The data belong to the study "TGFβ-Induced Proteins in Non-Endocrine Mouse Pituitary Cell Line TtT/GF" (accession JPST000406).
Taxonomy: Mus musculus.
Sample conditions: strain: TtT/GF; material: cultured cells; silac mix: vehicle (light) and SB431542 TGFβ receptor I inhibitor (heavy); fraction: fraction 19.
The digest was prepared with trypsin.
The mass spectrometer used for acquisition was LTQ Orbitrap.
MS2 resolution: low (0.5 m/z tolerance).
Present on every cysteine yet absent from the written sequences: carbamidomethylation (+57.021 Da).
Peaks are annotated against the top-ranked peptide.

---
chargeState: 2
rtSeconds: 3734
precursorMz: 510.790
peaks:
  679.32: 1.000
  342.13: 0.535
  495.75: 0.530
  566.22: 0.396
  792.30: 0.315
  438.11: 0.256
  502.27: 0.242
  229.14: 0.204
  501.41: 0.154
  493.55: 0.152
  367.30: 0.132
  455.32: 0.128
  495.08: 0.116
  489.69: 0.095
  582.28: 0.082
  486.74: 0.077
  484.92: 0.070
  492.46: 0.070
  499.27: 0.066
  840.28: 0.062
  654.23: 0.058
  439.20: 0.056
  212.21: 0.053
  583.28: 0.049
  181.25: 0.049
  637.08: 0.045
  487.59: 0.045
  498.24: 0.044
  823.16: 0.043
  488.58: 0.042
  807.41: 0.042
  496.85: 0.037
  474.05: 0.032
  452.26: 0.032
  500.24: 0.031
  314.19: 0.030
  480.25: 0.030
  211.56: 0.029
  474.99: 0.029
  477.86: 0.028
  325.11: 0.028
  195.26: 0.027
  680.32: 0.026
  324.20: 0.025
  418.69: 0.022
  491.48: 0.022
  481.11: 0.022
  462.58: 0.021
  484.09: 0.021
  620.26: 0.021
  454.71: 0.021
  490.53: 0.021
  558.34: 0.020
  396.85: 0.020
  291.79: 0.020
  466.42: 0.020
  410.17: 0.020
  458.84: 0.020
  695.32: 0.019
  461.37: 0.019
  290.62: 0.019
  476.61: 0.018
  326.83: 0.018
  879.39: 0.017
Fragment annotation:
y5: 679.32
b3: 342.13
y4: 566.22
y6: 792.30
y3: 438.11
b2: 229.14
precursor-H2O²⁺: 501.41
y2: 367.30
b4: 455.32
b7: 840.28
b6: 654.23
y3 13C: 439.20
y1: 181.25
a3: 314.19
b3-NH3: 325.11
y5 13C: 680.32
b3-H2O: 324.20
First choice: NNIIQAWR[Label:13C(6)] (firm)
Elemental formula: C39[13C]6H71N15O12
Bonds covered: 6 of 7
Protein match: Glycine--tRNA ligase (Gars1, Q9CZD3)
Protein positions: 149-156
Species: Mus musculus
Precursor neutral mass: 1019.565 Da